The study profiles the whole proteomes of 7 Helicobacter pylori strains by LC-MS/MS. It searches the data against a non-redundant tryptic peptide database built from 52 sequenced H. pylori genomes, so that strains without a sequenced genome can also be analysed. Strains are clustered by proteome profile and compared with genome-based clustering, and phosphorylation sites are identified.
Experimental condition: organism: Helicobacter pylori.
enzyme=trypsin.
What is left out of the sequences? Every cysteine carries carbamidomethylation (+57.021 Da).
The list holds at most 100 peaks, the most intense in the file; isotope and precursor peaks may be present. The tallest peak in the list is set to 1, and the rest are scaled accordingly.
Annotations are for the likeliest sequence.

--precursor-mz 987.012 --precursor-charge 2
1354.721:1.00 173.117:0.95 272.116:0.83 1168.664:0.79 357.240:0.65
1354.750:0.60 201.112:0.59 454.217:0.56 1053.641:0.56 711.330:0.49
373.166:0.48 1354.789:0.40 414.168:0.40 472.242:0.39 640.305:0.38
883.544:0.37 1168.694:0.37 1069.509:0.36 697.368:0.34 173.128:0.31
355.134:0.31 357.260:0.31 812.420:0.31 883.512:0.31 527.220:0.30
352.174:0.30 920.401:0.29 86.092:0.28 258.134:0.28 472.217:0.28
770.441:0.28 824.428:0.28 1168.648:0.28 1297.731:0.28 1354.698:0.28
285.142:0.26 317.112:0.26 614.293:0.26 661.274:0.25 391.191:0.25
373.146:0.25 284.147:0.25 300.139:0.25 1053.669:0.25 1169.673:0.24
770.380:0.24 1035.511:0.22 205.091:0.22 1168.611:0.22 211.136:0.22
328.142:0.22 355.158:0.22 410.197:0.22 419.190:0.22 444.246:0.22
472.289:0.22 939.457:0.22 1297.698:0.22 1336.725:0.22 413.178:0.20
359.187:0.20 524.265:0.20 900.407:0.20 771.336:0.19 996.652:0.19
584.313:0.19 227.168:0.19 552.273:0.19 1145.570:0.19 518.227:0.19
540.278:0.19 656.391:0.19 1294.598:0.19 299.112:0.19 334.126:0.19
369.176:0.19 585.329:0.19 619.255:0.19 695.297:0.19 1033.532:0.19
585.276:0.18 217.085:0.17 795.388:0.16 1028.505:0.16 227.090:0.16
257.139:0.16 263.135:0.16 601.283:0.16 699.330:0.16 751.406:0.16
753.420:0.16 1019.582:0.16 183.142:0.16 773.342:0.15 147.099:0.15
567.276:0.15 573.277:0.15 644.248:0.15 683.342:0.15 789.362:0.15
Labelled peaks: 656.39: y6; 770.44: y7 +N; 883.51: y8 +L; 1053.64: y10 +GL; 1168.66: y11 +N[Deamidated]; 1297.70: y12 +E; 1354.72: y13 +G; 751.41: y14 2+ +F; 373.17: b4; 472.24: b5 +V; 920.40: b9; 753.42: y7-NH3; 1336.73: y13-H2O; 355.16: b4-H2O; 173.13: a2; 444.25: a5; 1169.67: y11 isotope
Suggested sequence: TVGDVFGEN[Deamidated]GLLNALDPIK
How sure: high
Elemental formula: C88H141N21O30
Intensity explained: 22%
Cleavages seen: 9 of 18
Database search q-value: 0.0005
Precursor neutral mass: 1972.009 Da
Stretches of unproven order: T1-D4, G10-L11, A14-K19